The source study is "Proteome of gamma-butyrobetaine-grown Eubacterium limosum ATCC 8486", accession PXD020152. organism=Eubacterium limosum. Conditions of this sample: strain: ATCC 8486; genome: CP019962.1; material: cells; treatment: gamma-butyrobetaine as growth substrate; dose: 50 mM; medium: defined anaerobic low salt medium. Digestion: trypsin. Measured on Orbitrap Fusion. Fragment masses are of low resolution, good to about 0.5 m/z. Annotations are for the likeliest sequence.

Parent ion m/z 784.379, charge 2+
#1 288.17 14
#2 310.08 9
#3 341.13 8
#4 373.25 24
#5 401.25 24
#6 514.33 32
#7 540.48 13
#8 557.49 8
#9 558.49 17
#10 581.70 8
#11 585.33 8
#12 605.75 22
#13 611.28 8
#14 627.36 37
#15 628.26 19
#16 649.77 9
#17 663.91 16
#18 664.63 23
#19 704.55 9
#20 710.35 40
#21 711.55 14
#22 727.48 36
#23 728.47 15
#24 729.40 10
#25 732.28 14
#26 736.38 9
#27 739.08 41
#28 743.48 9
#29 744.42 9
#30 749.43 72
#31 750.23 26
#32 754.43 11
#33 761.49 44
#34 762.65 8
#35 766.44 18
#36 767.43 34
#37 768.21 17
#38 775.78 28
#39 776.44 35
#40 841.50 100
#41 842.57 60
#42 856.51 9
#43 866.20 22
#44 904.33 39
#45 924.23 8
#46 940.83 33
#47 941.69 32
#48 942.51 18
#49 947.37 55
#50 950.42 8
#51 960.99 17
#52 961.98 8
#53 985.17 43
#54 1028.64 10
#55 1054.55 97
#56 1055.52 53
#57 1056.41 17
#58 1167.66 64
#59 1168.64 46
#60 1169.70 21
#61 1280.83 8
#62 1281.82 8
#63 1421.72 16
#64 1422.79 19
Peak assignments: 841.50 y7, 1054.55 y9, 1167.66 y10, 1055.52 y9 M+1, 1168.64 y10 M+1, 627.36 y5, 727.48 b7, 514.33 b5, 775.78 parent-18(2+), 401.25 b4, 373.25 a4, 628.26 y5 M+1, 1421.72 b13, 728.47 b7 M+1, 288.17 b3, 540.48 y4, 1028.64 b10, 1280.83 y11, 611.28 b6-17, 1281.82 y11 M+1
Proposed peptide: DGDIINVDVSTEYK
Estimated confidence: 0.99
Runners-up: none close
Monoisotopic mass: 1566.7413 Da; Explained intensity: 41%; Bonds covered: 7 of 13; Protein: Methionine aminopeptidase (map, A0ABT5UMD4); Species: Eubacterium limosum; Precursor neutral mass: 1566.743 Da